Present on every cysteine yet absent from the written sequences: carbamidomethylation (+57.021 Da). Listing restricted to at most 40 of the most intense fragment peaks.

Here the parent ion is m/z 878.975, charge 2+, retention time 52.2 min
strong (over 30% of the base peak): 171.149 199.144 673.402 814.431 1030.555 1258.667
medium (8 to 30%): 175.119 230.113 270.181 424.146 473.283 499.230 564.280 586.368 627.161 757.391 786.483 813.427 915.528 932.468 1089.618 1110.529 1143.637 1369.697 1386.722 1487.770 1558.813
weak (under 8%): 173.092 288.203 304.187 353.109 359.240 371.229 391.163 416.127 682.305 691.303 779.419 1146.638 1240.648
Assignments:
1258.667: y11+
1030.555: y9+
171.149: a2+
199.144: b2+
673.402: y6+
1558.813: y14+
786.483: y7+
915.528: y8+
1143.637: y10+
1386.722: y12+
175.119: y1+
473.283: y4+
1487.770: y13+
270.181: b3+
230.113: internal-TQ
1369.697: y12-NH3+
586.368: y5+
288.203: y2+
1240.648: y11-H2O+
173.092: internal-AT
359.240: y3+
371.229: b4+
Rank 1: VVATQS(fo)LDELSINAIR
Reliability: 0.90
Alternatives: none found
Modified residues: formylation on S6
Chemical formula: C75H129N21O27
Bonds covered: 14 of 15
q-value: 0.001
Organism: Synechocystis sp.
Order not shown by the fragments: none

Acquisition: The sample derives from Synechocystis sp. PCC 6803 substr. GT-I. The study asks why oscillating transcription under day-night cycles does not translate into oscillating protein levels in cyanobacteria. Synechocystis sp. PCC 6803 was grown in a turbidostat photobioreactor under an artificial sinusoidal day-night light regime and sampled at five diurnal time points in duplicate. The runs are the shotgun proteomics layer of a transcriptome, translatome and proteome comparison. Recorded for this sample: strain: PCC 6803 substrain GT-I; material: cells; medium: BG-11; setting: turbidostat photobioreactor, artificial day-night light regime, 7% CO2. Digestion protease: trypsin. Instrument: Q Exactive HF, HCD.